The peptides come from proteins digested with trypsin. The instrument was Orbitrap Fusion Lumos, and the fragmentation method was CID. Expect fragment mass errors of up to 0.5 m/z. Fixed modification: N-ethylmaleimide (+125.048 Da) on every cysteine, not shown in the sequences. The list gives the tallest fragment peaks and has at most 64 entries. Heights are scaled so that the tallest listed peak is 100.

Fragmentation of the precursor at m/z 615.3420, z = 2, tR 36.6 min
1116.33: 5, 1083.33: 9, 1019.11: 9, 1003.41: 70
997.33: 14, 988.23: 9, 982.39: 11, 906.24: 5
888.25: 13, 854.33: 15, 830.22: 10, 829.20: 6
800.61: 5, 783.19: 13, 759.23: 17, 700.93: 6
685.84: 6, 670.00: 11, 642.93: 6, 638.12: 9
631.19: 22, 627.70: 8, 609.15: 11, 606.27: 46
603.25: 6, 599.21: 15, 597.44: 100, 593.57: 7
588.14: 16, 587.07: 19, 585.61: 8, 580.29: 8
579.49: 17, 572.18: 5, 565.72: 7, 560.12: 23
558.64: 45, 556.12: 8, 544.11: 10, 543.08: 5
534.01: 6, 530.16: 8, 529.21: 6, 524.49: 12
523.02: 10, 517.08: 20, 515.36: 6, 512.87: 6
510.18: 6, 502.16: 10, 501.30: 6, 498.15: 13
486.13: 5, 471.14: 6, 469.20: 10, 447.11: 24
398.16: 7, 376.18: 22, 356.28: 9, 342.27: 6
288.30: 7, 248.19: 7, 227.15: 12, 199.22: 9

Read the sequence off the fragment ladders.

Neutral precursor mass: 1228.669 Da, from m/z 615.3420 at charge 2+.

From the C-terminus, the y series, with water plus one proton (19.018) as its origin:
y2 248.19: +229.17 = tentatively D + N, or K/Q + T, order unknown
y? 376.18: +127.99 = tentatively K/Q, or A + G, order unknown
y? 447.11: +70.93 = A
y? 560.12: +113.01 = L/I
y? 631.19: +71.07 = A
y? 759.23: +128.04 = K/Q
y? 888.25: +129.02 = E
y? 1003.41: +115.16 = D
y? 1116.33: +112.92 = L/I
Remaining mass between the last y ion and MH+: 113.35 = L/I

The b-ion series, read from the N-terminus, with a start of 1.007 (one proton):
b2 227.15: +226.14 = tentatively E + P, or L/I + L/I, order unknown
b3 342.27: +115.12 = D
b4 471.14: +128.87 = E
b5 599.21: +128.07 = K/Q
b7 783.19: +183.98 = tentatively A + L/I, or P + S, order unknown
b8 854.33: +71.14 = A
b? 982.39: +128.06 = tentatively K/Q, or A + G, order unknown
b? 1083.33: +100.94 = T
What is left from the last b ion to MH+ less water: 128.34 = K/Q

These steps get as far as LLDE(K/Q)ALA[128.06 Da]T(K/Q), leaving the gaps open. Leu and Ile weigh the same, so both are written L.

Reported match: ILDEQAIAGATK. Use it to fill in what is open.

128.06 Da is GA, whose residues add up to 128.059.
Total: 1228.666 Da calculated, 1228.669 Da from the precursor.

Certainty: 99%
Fragment ions: y10 = 1003.41 | parent-H2O 2+ = 606.27 | y11 2+ = 558.64 | y5 = 447.11 | y6 = 560.12 | y7 = 631.19 | y4 = 376.18 | y8 = 759.23 | b8 = 854.33 | b5 = 599.21 | b7 = 783.19 | y9 = 888.25 | b2 = 227.15 | b10 = 982.39 | y10 2+ = 502.16 | a2 = 199.22 | b11 = 1083.33 | y2 = 248.19 | b4 = 471.14 | b3 = 342.27 | y11 = 1116.33 | y6-NH3 = 543.08